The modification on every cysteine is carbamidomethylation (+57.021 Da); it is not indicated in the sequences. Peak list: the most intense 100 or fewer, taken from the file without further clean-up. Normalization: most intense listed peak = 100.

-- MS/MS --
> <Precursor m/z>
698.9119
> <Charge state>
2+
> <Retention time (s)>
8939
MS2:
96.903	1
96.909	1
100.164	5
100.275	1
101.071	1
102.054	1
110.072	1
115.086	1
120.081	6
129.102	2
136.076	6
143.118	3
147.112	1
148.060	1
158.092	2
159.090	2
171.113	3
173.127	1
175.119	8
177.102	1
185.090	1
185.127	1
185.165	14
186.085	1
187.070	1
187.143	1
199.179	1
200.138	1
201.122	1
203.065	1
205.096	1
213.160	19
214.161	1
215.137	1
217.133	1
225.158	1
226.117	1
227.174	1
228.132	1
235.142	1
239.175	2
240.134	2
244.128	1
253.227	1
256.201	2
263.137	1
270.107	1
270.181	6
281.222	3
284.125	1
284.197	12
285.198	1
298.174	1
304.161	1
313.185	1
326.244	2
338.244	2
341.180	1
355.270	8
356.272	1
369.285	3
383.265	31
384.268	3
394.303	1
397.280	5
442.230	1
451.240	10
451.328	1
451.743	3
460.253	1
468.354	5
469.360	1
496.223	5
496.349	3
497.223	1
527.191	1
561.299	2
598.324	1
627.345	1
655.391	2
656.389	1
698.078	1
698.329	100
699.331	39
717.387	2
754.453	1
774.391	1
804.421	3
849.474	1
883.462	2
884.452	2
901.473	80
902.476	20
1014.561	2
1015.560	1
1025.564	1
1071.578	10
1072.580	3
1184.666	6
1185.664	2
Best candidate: IVIGIPSGVTGVER
Estimated confidence: 0.99
Other possibilities: none
PTMs: none
Matched intensity: 56%
Bonds covered: 10 of 13
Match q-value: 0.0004
Protein: Cell shape-determining protein MreB (mreB, A0A1U7J0I1)
Order not fixed by the main ion series: I1-V2, G8-V9, G11-V12
Matched peaks: y9 (901.47); b4 (383.27); y9 M+1 (902.48); b2 (213.16); a2 (185.17); internal IGI (284.20); y9^2 (451.24); y11 (1071.58); a4 (355.27); y1 (175.12); internal VIG (270.18); y12 (1184.67); a5 (468.35); y8 (804.42); internal IG (171.11); b4 M+1 (384.27); b5 (496.35); y11 M+1 (1072.58); internal IG-CO (143.12); y9^2 M+1 (451.74); y7 (717.39); y10 (1014.56); y9-NH3 (884.45); b3 (326.24); y5 (561.30); y12 M+1 (1185.66); y1-NH3 (158.09); y9-H2O (883.46); imm. E (102.05); internal PS (185.09); internal IGI M+1 (285.20); internal SGV (244.13); y4 (460.25); internal VT (201.12); internal IPS (298.17); internal PSGV (341.18); b2 M+1 (214.16); internal SGV-H2O (226.12); a4 M+1 (356.27); internal PSGVT (442.23); internal VT-CO (173.13); y10 M+1 (1015.56); y2 (304.16); a5 M+1 (469.36)

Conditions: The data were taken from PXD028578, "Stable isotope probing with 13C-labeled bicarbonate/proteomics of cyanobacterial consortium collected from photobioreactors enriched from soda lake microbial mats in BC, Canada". Sample origin: Phormidium sp. OSCR. Experimental condition: material: cell pellet; treatment: 13C-bicarbonate (2% 13C); setting: stirred photobioreactor, 16:8 h light:dark. Enzymatic digestion was performed using trypsin. The instrument was Q Exactive, and the fragmentation method was HCD.